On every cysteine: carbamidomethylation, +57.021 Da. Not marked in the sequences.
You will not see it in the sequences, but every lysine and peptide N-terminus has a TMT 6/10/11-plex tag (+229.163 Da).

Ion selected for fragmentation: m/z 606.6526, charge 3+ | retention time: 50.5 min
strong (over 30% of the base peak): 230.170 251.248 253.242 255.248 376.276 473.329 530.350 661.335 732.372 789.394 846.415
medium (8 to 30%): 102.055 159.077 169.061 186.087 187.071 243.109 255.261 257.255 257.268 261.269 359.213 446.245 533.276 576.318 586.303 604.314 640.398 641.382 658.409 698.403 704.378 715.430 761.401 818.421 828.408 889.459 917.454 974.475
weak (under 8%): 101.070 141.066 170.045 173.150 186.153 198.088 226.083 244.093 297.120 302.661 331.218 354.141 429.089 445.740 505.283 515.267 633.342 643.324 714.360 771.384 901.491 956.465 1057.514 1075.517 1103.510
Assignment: ESSAGAGGAGEGQGPK (confident)
PTMs: only the fixed ones; Elemental formula: C69[13C]8H126N20[15N]2O28; Calculated mass: 1816.9321 Da; Precursor error: +2.1 ppm; Cleavages seen: 15 of 15; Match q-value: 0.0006; Protein: Bifunctional glutamate/proline--tRNA ligase (A0A3Q2GC26); Location: 1048-1063; Species: Cyprinodon variegatus
Fragment annotation:
101.070 → Imm-Q
102.055 → Imm-E
141.066 → int SA-H2O
159.077 → int SA
169.061 → int GE-H2O
186.087 → int GQ
187.071 → int GE
226.083 → int GEG-H2O
230.170 → whole tag
243.109 → int GQG
244.093 → int GEG
331.218 → a1
359.213 → b1
376.276 → y1
446.245 → b2
473.329 → y2
505.283 → a3
515.267 → b3-H2O
530.350 → y3
533.276 → b3
576.318 → a4
586.303 → b4-H2O
604.314 → b4
633.342 → a5
640.398 → y4-H2O
641.382 → y4-NH3
643.324 → b5-H2O
658.409 → y4
661.335 → b5
698.403 → y5-NH3
704.378 → a6
714.360 → b6-H2O
715.430 → y5
732.372 → b6
761.401 → a7
771.384 → b7-H2O
789.394 → b7
818.421 → a8
828.408 → b8-H2O
846.415 → b8
889.459 → a9
901.491 → y7
917.454 → b9
956.465 → b10-H2O
974.475 → b10
1075.517 → a11
1103.510 → b11

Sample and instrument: Material from Cyprinodon variegatus was analysed. Conditions of this sample: run type: fraction series; material: liver; sex: male; TMT mix: 5 ethinyl estradiol 100 ng/L pools and 5 solvent control (DMSO) pools; time: 7 days exposure. Digestion enzyme: trypsin. Analysis was carried out on LTQ Orbitrap Elite.